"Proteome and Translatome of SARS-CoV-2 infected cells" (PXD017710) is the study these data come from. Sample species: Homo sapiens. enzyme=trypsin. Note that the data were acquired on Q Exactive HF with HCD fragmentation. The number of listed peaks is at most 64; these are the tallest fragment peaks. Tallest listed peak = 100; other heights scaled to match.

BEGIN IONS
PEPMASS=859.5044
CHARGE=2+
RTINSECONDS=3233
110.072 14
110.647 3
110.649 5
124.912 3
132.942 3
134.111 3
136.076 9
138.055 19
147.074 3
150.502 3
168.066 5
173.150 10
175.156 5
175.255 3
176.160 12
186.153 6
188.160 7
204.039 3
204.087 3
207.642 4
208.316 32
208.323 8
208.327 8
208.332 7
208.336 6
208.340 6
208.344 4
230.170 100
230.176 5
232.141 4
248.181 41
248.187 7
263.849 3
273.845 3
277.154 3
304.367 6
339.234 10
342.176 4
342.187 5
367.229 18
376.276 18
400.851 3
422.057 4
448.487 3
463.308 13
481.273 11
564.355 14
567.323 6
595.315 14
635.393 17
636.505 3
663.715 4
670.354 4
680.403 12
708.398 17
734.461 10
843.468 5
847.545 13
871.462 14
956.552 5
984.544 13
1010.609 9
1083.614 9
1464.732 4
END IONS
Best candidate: [+229.1629]-HNNLYLVATSK[+229.1629] [confident]
PTMs: a TMT 6/10/11-plex tag on the N-terminus and a TMT 6/10/11-plex tag on K11 | Molecular formula: C72[13C]8H130N18[15N]2O21 | Calculated mass: 1716.9928 Da | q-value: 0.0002 | Protein match: AP-1 complex subunit mu-1 (AP1M1, Q9BXS5) | Residues: 62-72
Fragment ions: intact tag 230.170; b1 367.229; y1 376.276; y4 635.393; b4 708.398; y3 564.355; b5 871.462; b3 595.315; imm H 110.072; y6 847.545; b6 984.544; y2 463.308; a4 680.403; b2 481.273; a1 339.234; y5 734.461; imm Y 136.076; b7 1083.614; y7 1010.609; a3 567.323; a5 843.468; a6 956.552; int(NNL) 342.176